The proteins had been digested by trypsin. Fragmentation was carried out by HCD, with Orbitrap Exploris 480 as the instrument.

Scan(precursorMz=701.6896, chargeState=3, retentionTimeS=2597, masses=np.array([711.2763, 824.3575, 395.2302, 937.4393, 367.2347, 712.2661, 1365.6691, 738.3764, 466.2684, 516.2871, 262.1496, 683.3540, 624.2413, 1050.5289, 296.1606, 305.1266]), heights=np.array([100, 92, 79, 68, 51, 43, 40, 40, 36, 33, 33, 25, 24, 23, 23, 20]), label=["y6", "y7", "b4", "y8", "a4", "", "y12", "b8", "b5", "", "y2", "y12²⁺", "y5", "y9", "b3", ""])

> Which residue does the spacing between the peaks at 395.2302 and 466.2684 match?
Taking the difference yields 71.0382, in agreement with alanine (A), residue mass 71.0371.

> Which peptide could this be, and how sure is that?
{"[Gln->pyro-Glu]-QALVAGQSPFAIILSC[Carbamidomethyl]SDSR": "99%"}